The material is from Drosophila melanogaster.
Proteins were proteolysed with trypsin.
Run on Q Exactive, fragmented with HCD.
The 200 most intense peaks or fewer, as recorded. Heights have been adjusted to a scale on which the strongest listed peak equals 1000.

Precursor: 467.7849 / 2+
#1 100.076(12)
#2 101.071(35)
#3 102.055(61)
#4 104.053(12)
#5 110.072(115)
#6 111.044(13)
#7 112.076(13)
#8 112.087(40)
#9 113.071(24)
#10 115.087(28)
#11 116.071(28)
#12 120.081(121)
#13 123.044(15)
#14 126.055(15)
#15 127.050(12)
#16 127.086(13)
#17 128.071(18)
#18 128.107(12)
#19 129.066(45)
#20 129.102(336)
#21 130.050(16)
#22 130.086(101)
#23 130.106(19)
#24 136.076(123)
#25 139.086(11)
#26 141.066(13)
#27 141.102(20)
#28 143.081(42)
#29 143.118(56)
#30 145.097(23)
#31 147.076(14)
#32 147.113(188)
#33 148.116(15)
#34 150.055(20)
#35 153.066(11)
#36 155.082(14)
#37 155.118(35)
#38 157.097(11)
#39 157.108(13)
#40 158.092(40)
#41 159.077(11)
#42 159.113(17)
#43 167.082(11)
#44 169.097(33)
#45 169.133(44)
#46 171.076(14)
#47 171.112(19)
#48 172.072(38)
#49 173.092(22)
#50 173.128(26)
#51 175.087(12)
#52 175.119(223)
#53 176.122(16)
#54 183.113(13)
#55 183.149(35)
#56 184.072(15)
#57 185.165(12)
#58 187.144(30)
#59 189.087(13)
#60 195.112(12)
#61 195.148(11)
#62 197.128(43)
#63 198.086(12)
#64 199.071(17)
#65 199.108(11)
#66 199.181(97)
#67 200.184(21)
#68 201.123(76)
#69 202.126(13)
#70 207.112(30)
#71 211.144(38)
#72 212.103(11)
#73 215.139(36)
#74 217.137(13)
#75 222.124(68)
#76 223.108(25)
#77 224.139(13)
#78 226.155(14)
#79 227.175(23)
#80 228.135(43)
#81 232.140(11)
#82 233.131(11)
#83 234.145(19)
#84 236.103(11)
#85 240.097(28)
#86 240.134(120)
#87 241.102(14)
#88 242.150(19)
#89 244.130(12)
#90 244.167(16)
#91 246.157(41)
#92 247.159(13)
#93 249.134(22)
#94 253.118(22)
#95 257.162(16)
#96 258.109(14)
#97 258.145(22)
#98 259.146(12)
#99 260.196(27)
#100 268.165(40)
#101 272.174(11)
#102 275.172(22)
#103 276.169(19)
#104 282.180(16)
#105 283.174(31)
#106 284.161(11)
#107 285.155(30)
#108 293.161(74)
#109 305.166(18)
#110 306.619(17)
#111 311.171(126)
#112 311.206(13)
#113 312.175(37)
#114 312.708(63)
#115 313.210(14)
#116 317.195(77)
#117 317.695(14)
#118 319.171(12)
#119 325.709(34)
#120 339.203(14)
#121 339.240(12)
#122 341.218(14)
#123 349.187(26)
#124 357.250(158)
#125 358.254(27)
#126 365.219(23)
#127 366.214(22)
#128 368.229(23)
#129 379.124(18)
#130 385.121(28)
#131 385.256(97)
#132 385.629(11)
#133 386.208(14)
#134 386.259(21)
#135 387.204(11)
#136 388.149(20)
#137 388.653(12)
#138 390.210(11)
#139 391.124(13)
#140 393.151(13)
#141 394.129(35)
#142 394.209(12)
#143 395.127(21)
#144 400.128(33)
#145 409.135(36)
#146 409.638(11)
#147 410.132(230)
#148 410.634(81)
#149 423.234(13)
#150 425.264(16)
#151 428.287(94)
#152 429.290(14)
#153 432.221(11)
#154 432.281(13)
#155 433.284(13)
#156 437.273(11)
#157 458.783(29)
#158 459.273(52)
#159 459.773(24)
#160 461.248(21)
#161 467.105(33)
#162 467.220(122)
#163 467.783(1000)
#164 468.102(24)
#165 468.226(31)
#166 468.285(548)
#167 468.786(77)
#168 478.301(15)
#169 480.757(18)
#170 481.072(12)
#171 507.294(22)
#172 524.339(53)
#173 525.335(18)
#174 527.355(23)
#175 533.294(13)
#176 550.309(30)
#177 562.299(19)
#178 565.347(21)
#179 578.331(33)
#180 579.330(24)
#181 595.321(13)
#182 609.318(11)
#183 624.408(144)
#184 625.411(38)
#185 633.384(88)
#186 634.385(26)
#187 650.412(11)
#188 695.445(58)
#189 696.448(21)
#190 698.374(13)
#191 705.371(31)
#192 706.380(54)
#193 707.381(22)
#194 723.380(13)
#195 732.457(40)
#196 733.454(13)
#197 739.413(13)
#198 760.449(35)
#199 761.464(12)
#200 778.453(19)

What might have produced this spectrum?
AAPAPVAPIK 90%

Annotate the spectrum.
115.087 = a(2); 129.102 = y(1)-H2O; 130.086 = y(1)-NH3; 130.106 = y(1)-H2O 13C; 143.081 = b(2); 147.113 = y(1); 148.116 = y(1) 13C; 222.124 = b(3)-H2O; 240.134 = b(3); 260.196 = y(2); 268.165 = internal APV; 282.180 = internal API; 283.174 = a(4); 293.161 = b(4)-H2O; 311.171 = b(4); 312.175 = b(4) 13C; 312.708 = y(6)²⁺; 313.210 = y(6)²⁺ 13C; 339.203 = internal APVA; 339.240 = y(3)-H2O; 357.250 = y(3); 358.254 = y(3) 13C; 365.219 = internal PAPV; 390.210 = b(5)-H2O; 428.287 = y(4); 429.290 = y(4) 13C; 458.783 = prec-H2O²⁺; 459.273 = prec-NH3²⁺; 459.773 = prec-NH3²⁺ 13C; 478.301 = internal PVAPI; 507.294 = b(6); 527.355 = y(5); 578.331 = b(7); 579.330 = b(7) 13C; 624.408 = y(6); 625.411 = y(6) 13C; 695.445 = y(7); 696.448 = y(7) 13C

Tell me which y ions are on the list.
y1, y2, y3, y4, y5, y6 and y7.